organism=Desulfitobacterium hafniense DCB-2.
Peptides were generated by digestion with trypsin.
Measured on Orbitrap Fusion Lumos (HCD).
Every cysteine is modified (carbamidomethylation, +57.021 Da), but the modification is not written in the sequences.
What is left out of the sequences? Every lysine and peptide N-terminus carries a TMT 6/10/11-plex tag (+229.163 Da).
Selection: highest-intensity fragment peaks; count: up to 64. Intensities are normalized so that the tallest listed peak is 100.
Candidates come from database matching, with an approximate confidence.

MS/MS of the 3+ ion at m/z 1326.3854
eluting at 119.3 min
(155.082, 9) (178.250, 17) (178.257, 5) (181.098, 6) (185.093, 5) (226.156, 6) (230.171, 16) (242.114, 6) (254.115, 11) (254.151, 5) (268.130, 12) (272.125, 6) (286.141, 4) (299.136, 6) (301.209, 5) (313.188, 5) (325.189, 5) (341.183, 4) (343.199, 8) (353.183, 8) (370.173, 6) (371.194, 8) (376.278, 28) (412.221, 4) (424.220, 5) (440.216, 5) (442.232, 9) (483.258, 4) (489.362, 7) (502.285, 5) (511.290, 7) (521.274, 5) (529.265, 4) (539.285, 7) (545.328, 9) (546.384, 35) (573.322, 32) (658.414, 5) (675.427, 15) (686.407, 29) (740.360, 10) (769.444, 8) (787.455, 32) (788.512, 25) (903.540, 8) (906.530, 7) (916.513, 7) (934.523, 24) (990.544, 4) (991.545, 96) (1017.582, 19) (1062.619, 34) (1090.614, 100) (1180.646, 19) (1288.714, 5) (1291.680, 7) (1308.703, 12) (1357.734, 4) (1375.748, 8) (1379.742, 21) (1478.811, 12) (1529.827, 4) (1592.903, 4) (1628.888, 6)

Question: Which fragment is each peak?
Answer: 376.28: y1; 489.36: y2; 546.38: y3; 675.43: y4; 788.51: y5; 903.54: y6; 1017.58: y7; 1180.65: y8; 1308.70: y9; 1379.74: y10; 1478.81: y11; 301.21: b1; 502.29: b4; 573.32: b5; 686.41: b6; 787.46: b7; 934.52: b8; 991.55: b9; 1090.61: b10; 1288.71: b12; 1375.75: b13; 1529.83: b15; 1628.89: b16; 1291.68: y9-17; 769.44: b7-18; 916.51: b8-18; 1357.73: b13-18; 545.33: a5; 658.41: a6; 906.53: a8; 1062.62: a10; 155.08: internal PG; 185.09: internal SP; 242.11: internal SPG; 254.12: internal PSS-18; 254.15: internal GVP; 268.13: internal PTS-18; 272.13: internal PSS; 286.14: internal PTS; 325.19: internal QTI-18; 341.18: internal SPGV; 343.20: internal QTI; 371.19: internal VPSS; 440.22: internal PTSPG; 442.23: internal PSSVA; 529.27: internal PSSVAS; 539.29: internal PTSPGV; 230.17: whole tag

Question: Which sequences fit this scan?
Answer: AGSGALTFGVPTSPGVPSSVASQTIVAQYNDLEGLK (prob. 0.99)

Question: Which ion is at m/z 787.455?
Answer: The peak at m/z 787.455 belongs to b7, i.e. the first 7 residues (AGSGALT), charge 1+.

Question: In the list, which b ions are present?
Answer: b1, b4, b5, b6, b7, b8, b9, b10, b12, b13, b15 and b16.

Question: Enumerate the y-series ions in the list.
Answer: y1, y2, y3, y4, y5, y6, y7, y8, y9, y10 and y11.

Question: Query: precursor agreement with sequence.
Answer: That is an error of +3.6 ppm, since the calculated m/z is 1326.3806.